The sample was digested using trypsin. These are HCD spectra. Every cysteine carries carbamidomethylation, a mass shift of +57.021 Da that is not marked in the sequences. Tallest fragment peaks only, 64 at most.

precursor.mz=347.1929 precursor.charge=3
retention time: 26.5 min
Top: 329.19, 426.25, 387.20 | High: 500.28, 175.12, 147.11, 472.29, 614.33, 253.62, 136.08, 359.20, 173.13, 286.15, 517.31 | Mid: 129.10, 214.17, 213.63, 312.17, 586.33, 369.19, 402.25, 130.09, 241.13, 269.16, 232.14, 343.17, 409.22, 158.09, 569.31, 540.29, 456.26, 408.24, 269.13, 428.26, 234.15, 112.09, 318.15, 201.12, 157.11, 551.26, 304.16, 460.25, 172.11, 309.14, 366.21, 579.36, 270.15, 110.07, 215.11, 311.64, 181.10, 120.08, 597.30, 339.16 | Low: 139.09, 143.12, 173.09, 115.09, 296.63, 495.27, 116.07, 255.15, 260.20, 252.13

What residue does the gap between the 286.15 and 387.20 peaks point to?
A difference of 101.05 is observed; it matches threonine (T), residue mass 101.05.

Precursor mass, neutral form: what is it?
Result 1038.557 Da; calc: (m/z − 1.00728) × 3.

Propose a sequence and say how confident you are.
RETLNPPGR
Conf.: near certain, 99%

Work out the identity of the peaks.
175.12 (y1), 232.14 (y2), 329.19 (y3), 426.25 (y4), 213.63 (y4²⁺), 540.29 (y5), 286.15 (b2), 387.20 (b3), 500.28 (b4), 614.33 (b5), 157.11 (y1-H2O), 158.09 (y1-NH3), 215.11 (y2-NH3), 312.17 (y3-NH3), 408.24 (y4-H2O), 409.22 (y4-NH3), 269.13 (b2-NH3), 369.19 (b3-H2O), 597.30 (b5-NH3), 359.20 (a3), 472.29 (a4), 586.33 (a5), 252.13 (internal PPG), 112.09 (Imm-R-NH3)

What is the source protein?
Ribosomal oxygenase 1 (RIOX1, Q9H6W3, Homo sapiens), residues 272 to 280.

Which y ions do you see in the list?
y1, y2, y3, y4 and y5.

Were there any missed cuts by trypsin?
Missed cleavage count: 1; located after R1.

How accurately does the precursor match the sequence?
Calc. m/z 347.1930, error -0.2 ppm.